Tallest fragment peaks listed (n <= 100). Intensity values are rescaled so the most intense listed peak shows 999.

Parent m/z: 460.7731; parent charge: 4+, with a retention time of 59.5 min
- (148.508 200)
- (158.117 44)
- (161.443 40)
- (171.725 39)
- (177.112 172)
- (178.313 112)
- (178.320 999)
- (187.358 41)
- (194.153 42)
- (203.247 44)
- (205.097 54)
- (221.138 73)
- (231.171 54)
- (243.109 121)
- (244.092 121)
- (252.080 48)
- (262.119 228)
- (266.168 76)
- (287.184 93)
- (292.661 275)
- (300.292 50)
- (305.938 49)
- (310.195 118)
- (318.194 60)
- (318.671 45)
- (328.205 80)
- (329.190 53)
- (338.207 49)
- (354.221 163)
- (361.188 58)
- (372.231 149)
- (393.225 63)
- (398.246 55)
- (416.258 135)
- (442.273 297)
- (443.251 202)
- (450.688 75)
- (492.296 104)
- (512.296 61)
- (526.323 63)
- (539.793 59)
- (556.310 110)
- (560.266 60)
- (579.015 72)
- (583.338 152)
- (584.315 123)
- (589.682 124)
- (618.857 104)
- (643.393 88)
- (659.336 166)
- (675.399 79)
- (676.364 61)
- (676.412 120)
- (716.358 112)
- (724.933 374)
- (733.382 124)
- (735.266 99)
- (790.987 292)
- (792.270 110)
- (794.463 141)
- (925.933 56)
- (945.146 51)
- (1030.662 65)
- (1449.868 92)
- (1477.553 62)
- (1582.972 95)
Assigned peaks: 1030.662 = y9, 393.225 = z3 +KVY, 492.296 = z4 +V, 676.412 = z6 +AI, 643.393 = z11++, 790.987 = z14++ +VPV, 244.092 = b2 +QD, 556.310 = c5, 583.338 = c10++, 618.857 = c11++ +A, 675.399 = c12++ +I, 724.933 = c13++ +V, 526.323 = c14+++ +K, 338.207 = y6-NH3++
Candidate peptides:
  QDVPVRDLKPAIVKVY, probability 99%
Modifications: none; Molecular formula: C85H142N22O23; Calculated monoisotopic mass: 1839.0618 Da; Backbone bonds with an ion: 8 of 15; Protein match: Alpha-2-macroglobulin (A2M, P01023); Residues: 1435-1450; Measured neutral mass: 1839.063 Da; Order not shown by the fragments: Q1-D2, V3-V5, R6-D7, L8-P10, V15-Y16

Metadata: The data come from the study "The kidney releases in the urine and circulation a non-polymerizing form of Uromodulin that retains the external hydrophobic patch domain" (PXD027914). organism=Homo sapiens. Recorded for this sample: method: Orbitrap Fusion Lumos, chymotrypsin digest, EThcD. Cleaved with chymotrypsin. The spectra were recorded with EThcD fragmentation.